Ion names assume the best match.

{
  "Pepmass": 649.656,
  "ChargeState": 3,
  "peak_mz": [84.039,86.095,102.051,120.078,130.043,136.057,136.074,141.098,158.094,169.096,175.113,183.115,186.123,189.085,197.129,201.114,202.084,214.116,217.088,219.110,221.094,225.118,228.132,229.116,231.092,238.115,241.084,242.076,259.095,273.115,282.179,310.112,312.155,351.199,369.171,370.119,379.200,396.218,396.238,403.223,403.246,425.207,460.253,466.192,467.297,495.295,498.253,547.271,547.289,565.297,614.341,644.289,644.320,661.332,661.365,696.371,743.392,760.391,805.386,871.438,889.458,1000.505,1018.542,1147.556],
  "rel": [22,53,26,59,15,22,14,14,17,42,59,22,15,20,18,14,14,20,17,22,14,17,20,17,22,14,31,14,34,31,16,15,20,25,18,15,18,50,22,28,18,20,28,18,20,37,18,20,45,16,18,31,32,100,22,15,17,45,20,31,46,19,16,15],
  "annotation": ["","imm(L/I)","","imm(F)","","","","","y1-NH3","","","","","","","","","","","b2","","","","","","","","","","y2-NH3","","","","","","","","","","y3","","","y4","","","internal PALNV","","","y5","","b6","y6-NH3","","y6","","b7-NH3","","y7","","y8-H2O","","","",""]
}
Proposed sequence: FAPALNVSEEEVNSGLDR (90%)
PTMs: none
Theoretical neutral mass: 1945.9381 Da
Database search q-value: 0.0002
Residues the ladder does not order: F1-A2, P3-N6, V7-E11, L16-R18

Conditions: Organism of origin: Klebsiella pneumoniae. Phosphoproteomics of bacteria using a phosphopeptide enrichment protocol designed to identify over 1000 phosphopeptides from a single bacterial sample, used to define serine/threonine phosphorylation motifs. Recorded for this sample: extract: phosphopeptide enrichment. Protein cleavage by trypsin. Instrument = TripleTOF 5600.